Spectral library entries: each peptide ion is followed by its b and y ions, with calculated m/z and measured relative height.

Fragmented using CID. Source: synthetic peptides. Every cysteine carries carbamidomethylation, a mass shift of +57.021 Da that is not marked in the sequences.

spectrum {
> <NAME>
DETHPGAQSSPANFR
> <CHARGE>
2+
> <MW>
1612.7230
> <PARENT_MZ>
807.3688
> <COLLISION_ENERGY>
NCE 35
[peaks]
483.183, 120 = b4
566.281, 130 = y11^2+
604.320, 80 = y5
634.810, 80 = y12^2+
637.258, 10 = b6
685.334, 140 = y13^2+
691.352, 50 = y6
708.295, 100 = b7
749.855, 180 = y14^2+
778.384, 80 = y7
836.353, 30 = b8
906.443, 70 = y8
923.385, 20 = b9
977.480, 30 = y9
1010.417, 30 = b10
1034.501, 80 = y10
1131.554, 1000 = y11
1268.613, 10 = y12
1292.550, 10 = b13
1439.619, 10 = b14
}

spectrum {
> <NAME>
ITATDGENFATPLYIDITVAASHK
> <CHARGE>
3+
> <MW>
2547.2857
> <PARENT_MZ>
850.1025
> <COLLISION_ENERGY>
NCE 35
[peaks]
371.204, 40 = y3
387.224, 40 = b4
442.241, 30 = y4
471.256, 10 = y9^2+
502.251, 100 = b5
513.278, 80 = y5
527.798, 20 = y10^2+
559.272, 10 = b6
612.346, 60 = y6
688.315, 70 = b7
713.394, 90 = y7
714.398, 390 = y13^2+
764.922, 450 = y14^2+
800.441, 750 = y15^2+
802.358, 80 = b8
826.478, 70 = y8
873.975, 310 = y16^2+
930.996, 630 = y17^2+
941.505, 150 = y9
949.426, 70 = b9
995.518, 170 = y18^2+
1020.463, 70 = b10
1024.028, 1000 = y19^2+
1054.589, 110 = y10
1081.542, 520 = y20^2+
1121.511, 60 = b11
1132.066, 460 = y21^2+
1167.584, 490 = y22^2+
1217.652, 70 = y11
1218.564, 70 = b12
1331.648, 30 = b13
1427.789, 120 = y13
1494.711, 20 = b14
1599.874, 20 = y15
}

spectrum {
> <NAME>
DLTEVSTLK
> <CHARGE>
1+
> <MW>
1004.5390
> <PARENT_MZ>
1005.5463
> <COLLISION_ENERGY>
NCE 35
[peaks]
330.166, 140 = b3
361.245, 150 = y3
448.277, 690 = y4
459.209, 240 = b4
547.345, 530 = y5
558.277, 620 = b5
645.309, 120 = b6
676.388, 200 = y6
746.357, 160 = b7
777.435, 330 = y7
859.441, 230 = b8
890.519, 1000 = y8
}

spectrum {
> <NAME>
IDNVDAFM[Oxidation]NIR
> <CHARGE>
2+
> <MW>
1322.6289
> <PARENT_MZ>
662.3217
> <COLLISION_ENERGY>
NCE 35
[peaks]
229.118, 30 = b2
288.203, 30 = y2
343.161, 130 = b3
402.246, 110 = y3
442.230, 170 = b4
548.266, 140 = y9^2+
549.281, 260 = y4
557.257, 120 = b5
605.780, 30 = y10^2+
628.294, 100 = b6
696.350, 390 = y5
767.387, 310 = y6
775.362, 60 = b7
882.414, 1000 = y7
922.398, 50 = b8
981.482, 100 = y8
1036.440, 20 = b9
1095.525, 70 = y9
1149.525, 70 = b10
1210.552, 20 = y10
}

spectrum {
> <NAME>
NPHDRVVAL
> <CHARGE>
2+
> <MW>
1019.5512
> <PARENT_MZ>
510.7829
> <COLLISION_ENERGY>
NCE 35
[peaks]
401.276, 10 = y4
405.235, 1000 = y7^2+
409.717, 50 = b7^2+
445.236, 80 = b8^2+
453.761, 60 = y8^2+
672.404, 20 = y6
809.463, 20 = y7
}

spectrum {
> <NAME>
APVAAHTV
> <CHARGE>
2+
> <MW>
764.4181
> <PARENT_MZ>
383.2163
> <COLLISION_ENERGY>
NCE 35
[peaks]
169.097, 250 = b2
219.134, 50 = y2
268.166, 190 = b3
299.171, 190 = y6^2+
324.677, 140 = b7^2+
339.203, 370 = b4
347.698, 1000 = y7^2+
356.193, 40 = y3
410.240, 30 = b5
427.230, 140 = y4
498.267, 480 = y5
547.299, 60 = b6
597.336, 530 = y6
648.346, 10 = b7
694.388, 30 = y7
}

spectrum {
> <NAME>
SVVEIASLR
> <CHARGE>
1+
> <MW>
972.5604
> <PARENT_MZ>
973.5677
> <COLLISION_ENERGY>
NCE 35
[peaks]
286.176, 30 = b3
288.203, 20 = y2
375.235, 40 = y3
415.219, 180 = b4
446.272, 70 = y4
528.303, 100 = b5
559.356, 1000 = y5
599.340, 50 = b6
686.372, 40 = b7
688.399, 50 = y6
787.467, 50 = y7
799.456, 20 = b8
886.536, 20 = y8
}